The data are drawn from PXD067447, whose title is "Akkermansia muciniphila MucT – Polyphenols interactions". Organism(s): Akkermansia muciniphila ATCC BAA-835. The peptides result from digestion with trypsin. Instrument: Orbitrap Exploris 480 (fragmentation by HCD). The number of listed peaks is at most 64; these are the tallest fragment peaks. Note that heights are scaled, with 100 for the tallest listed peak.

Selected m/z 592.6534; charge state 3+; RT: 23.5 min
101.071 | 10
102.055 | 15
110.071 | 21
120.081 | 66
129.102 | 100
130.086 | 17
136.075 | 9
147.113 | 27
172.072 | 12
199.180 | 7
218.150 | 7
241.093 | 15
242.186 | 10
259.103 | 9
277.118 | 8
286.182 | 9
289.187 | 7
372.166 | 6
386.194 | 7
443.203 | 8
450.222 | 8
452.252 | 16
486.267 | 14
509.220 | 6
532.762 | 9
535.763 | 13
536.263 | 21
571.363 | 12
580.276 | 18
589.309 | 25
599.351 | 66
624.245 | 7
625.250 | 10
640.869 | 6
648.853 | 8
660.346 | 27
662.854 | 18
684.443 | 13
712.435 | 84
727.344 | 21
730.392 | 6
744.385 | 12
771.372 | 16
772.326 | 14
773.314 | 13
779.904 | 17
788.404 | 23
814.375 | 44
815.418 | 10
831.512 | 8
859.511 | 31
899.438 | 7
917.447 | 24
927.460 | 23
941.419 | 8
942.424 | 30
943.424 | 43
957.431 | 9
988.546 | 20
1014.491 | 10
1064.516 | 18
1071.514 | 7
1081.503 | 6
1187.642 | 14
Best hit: LRESILFEQAHYAAK
Confidence in the match: secure
Other candidates: none in contention
Elemental formula: C81H126N22O23 | Calculated mass: 1774.9366 Da | Share of listed intensity explained: 66% | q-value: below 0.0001 | From protein: TPR repeat-containing protein (Amuc_0466, B2UNJ2) | Protein positions: 496-510 | Observed mass: 1774.938 Da
Explained peaks: y1 147.11, y2 218.15, y3 289.19, y4 452.25, y5 589.31, y6 660.35, y7 788.40, y8 917.45, y9 1064.52, y9^2+ 532.76, b4 486.27, b5 599.35, b6 712.44, b7 859.51, b8 988.55, b10 1187.64, b11^2+ 662.85, b12^2+ 744.39, b13^2+ 779.90, b14^2+ 815.42, y1-18 129.10, y1-17 130.09, y7-17 771.37, y7-17^2+ 386.19, y8-18 899.44, y8-18^2+ 450.22, a6 684.44, a7 831.51, internal-FE 277.12, internal-AHY 372.17, internal-AHYA 443.20, immonium Q 101.07, immonium E 102.06, immonium H 110.07, immonium F 120.08, immonium Y 136.08
Further peaks fit a co-eluting peptide: NGSLSFGGMTSK/2 at m/z 593.28, with b2 172.07, b3 259.10, y6 580.28, y7 727.34, y8 814.38, y9 927.46, y10 1014.49, y11 1071.51